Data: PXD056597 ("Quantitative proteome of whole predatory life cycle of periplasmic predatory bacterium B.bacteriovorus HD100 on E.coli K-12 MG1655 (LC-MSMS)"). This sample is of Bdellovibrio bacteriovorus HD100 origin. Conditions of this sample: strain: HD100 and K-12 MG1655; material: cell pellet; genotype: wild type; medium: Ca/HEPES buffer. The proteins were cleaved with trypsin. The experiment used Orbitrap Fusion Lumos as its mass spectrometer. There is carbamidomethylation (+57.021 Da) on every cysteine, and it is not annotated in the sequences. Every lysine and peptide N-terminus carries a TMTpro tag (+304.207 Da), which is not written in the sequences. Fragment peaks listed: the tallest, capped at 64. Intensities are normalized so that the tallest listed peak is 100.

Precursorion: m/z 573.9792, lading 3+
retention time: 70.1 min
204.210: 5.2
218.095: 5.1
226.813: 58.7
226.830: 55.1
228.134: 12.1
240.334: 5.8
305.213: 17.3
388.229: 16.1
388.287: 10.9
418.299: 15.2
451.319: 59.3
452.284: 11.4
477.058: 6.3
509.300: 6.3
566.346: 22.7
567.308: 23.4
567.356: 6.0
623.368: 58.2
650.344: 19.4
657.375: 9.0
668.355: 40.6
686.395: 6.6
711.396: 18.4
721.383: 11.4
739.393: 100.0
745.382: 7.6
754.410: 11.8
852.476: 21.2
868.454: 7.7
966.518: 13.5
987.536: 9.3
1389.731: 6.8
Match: FDTALNMGDK
Conf.: high
Competing matches: -
Mods: only the fixed ones
Calculated monoisotopic mass: 1718.9159 Da
Share of listed intensity explained: 66%
Cleavages seen: 9 of 9
Source protein: Glutamine synthetase (glnA, Q6MR33)
Protein's organism: Bdellovibrio bacteriovorus
Order not shown by the fragments: none
Fragment ions: {"451.32": "y1", "566.35": "y2", "623.37": "y3", "754.41": "y4", "868.45": "y5", "452.28": "b1", "567.31": "b2", "668.36": "b3", "739.39": "b4", "852.48": "b5", "966.52": "b6", "650.34": "b3-H2O", "721.38": "b4-H2O", "711.40": "a4", "228.13": "int. LN", "305.21": "tag ion"}